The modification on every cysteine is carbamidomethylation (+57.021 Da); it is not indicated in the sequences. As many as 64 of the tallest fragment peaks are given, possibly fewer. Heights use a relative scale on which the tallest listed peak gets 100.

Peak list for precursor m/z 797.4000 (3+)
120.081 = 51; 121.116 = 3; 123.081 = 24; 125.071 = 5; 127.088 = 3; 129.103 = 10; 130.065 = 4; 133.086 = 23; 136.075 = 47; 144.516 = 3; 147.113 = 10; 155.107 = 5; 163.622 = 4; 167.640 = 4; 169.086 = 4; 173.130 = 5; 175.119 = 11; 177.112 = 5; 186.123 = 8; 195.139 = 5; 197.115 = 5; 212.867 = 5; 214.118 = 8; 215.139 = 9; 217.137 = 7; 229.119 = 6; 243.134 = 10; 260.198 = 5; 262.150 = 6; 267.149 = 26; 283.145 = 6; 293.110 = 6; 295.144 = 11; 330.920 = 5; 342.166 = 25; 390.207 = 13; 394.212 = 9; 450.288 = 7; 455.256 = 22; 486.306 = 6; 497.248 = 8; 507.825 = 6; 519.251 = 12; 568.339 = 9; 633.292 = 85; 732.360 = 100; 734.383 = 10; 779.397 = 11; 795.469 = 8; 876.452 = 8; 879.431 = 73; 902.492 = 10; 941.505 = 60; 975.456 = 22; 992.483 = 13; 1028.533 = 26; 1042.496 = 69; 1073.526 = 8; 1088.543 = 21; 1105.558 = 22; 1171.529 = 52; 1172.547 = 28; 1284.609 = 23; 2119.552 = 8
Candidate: FFVLNNEAGLLEYFVNEQSR isolated at M+1 (90%)
Formula: C110H161N27O33
Calculated monoisotopic mass: 2388.1750 Da
Neutral mass: 2389.178 Da (M+1 peak)
Order taken from the database: L4-G9
Assignments: 120.081 [imm. F] | 136.075 [imm. Y] | 175.119 [y1] | 186.123 [int VN-CO] | 214.118 [int VN] | 215.139 [int LE-CO] | 243.134 [int LE] | 262.150 [y2] | 267.149 [a2] | 293.110 [int EY] | 295.144 [b2] | 390.207 [y3] | 394.212 [b3] | 519.251 [y4] | 633.292 [y5] | 732.360 [y6] | 879.431 [y7] | 975.456 [b9-NH3] | 992.483 [b9] | 1042.496 [y8] | 1088.543 [b10-NH3] | 1105.558 [b10] | 1171.529 [y9] | 1284.609 [y10]

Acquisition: The sample analysed here came from Homo sapiens. Experimental condition: run type: fraction series; strain: HEK293; material: cells; fraction: 07. The digest was prepared with trypsin. Fragmentation mode: HCD.